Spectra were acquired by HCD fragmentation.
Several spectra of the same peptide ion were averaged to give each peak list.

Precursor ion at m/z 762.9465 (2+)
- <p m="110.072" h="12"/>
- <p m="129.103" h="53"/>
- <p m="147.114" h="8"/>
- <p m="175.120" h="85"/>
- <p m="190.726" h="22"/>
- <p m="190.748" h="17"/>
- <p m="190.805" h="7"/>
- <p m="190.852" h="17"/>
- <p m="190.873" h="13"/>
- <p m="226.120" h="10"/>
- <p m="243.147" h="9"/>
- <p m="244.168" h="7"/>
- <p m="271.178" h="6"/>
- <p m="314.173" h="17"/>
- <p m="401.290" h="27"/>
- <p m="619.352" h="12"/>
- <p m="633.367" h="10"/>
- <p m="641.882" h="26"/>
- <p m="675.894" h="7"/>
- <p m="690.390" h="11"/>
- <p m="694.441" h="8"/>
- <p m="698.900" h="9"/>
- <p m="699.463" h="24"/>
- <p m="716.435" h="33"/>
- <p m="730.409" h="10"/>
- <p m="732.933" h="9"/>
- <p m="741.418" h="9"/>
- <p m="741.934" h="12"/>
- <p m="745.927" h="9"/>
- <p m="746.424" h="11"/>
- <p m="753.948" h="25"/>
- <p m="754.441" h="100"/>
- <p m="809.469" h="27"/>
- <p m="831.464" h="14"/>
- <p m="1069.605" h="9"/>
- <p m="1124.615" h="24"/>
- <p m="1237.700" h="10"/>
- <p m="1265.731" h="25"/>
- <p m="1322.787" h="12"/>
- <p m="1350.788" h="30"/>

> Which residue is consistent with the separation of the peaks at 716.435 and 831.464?
Delta = 115.029; match: aspartate (D) (residue mass 115.027).

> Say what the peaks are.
[(175.120, "y1"), (401.290, "y3"), (716.435, "y6"), (831.464, "y7"), (641.882, "y11++"), (698.900, "y12++"), (243.147, "b2"), (694.441, "b6"), (809.469, "b7"), (1124.615, "b10"), (1237.700, "b11"), (619.352, "b11++"), (1350.788, "b12"), (675.894, "b12++"), (271.178, "y2-NH3"), (1069.605, "y9-NH3"), (1265.731, "y11-NH3"), (633.367, "y11-NH3++"), (690.390, "y12-NH3++"), (226.120, "b2-NH3"), (1322.787, "a12"), (753.948, "precursor-H2O++"), (754.441, "precursor-NH3++")]

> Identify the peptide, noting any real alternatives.
KNPVVRDVSEIIR (confident)